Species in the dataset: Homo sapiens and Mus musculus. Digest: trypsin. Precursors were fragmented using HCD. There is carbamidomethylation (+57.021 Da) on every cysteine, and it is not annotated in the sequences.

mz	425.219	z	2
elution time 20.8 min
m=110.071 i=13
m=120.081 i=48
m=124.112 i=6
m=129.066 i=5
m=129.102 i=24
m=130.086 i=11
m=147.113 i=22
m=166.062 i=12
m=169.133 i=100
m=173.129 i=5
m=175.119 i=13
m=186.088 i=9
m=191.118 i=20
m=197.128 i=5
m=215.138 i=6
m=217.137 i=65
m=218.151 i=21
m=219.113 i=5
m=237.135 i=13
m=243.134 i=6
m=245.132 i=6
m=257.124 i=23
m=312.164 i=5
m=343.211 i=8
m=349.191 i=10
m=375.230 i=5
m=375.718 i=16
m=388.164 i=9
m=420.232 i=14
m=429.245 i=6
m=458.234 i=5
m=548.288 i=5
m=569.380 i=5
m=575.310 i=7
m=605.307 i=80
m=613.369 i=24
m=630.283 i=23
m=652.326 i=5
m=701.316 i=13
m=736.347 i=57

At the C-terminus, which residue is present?
Lysine, symbol K.

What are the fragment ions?
147.113 is y1, 218.151 is y2, 349.191 is y3, 420.232 is y4, 548.288 is y5, 605.307 is y6, 736.347 is y7, 245.132 is b2, 129.102 is y1-H2O, 130.086 is y1-NH3, 217.137 is a2, 257.124 is int(GQA), 388.164 is int(MGQA)

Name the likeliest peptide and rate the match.
LMGQAMAK (confident, 99%)

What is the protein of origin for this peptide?
Nitric oxide synthase 1 (NOS1, P29475, Homo sapiens), residues 749 to 756 (not unique: other genes encoding it, 1).

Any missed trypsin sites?
None were missed.

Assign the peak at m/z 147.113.
m/z: 147.113 | Ion: y1 | Description: the last residue (K), charge 1+

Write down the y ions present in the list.
y1, y2, y3, y4, y5, y6 and y7.